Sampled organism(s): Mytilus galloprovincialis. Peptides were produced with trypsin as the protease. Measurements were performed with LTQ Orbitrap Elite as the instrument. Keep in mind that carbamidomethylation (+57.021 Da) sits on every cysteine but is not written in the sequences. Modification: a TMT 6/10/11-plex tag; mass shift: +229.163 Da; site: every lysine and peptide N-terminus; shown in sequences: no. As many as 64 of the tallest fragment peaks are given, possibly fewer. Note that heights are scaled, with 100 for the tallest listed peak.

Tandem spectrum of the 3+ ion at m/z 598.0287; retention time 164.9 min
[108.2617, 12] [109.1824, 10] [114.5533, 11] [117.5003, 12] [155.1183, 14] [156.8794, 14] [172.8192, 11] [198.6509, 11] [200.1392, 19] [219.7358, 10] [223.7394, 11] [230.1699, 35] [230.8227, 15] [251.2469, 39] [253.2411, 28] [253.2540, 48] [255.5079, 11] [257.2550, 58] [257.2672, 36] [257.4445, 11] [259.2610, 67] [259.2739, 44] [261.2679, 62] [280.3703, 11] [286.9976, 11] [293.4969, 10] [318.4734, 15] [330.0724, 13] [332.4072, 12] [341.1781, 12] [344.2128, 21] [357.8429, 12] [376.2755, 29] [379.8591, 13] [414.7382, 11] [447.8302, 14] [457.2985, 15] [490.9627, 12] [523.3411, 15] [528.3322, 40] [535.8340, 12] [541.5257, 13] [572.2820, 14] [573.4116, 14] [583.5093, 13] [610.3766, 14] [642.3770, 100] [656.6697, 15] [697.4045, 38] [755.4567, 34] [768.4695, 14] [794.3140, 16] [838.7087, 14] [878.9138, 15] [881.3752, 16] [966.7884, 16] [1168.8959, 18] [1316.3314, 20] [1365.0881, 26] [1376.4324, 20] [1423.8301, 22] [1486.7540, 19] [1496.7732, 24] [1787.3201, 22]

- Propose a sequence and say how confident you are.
  NLANIINISSFK
Confidence in the match: near certain, 99%
Next best: none in contention

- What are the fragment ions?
  y1 376.28
y2 523.34
y3 610.38
y4 697.40
b1 344.21
b2 457.30
b3 528.33
b4 642.38
b5 755.46
cleaved tag 230.17

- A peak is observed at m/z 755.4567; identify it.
  m/z 755.4567: b5, the first 5 residues (NLANI), charge 1+.

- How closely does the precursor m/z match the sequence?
  Using the theoretical m/z of 598.0293, one obtains an error of -1.0 ppm.